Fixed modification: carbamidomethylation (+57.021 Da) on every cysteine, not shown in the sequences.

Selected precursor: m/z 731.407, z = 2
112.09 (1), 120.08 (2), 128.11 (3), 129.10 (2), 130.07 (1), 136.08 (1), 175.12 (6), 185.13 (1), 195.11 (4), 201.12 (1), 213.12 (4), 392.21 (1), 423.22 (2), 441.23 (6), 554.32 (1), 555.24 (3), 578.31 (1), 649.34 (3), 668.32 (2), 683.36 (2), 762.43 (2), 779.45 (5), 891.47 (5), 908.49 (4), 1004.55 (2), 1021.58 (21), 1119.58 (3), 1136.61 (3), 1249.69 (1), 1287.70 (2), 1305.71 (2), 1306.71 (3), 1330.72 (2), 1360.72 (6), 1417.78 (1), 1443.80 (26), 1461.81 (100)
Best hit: (ac)-LGLDIEIATYRR
How sure: probable
Intensity explained: 79%; Backbone bonds with an ion: 7 of 11; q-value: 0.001; Precursor neutral mass: 1460.799 Da; Residues whose order the peaks leave open: I7-R11
Peaks accounted for:
1461.81 precursor
1021.58 y8
441.23 b4
175.12 y1
779.45 y6
891.47 y7-NH3
213.12 b2
195.11 b2-H2O
908.49 y7
128.11 a1
649.34 y5-NH3
1119.58 y9-NH3
1306.71 y11
1136.61 y9
1287.70 b11
762.43 y6-NH3
683.36 b6
423.22 b4-H2O
1004.55 y8-NH3
1249.69 y10
554.32 b5
136.08 immonium Y
112.09 immonium R-NH3
185.13 a2
578.31 y4-NH3

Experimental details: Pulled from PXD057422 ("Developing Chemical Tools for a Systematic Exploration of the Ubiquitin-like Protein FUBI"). Organism of origin: Homo sapiens. Sample conditions: strain: HEK293T; material: cell lysate pulldown; extract: neutravidin affinity pulldown. The proteins were cleaved with trypsin. Run on Orbitrap Exploris 480. These are deconvoluted peaks, so an ion of higher charge, the precursor included, can appear at its 1+ m/z.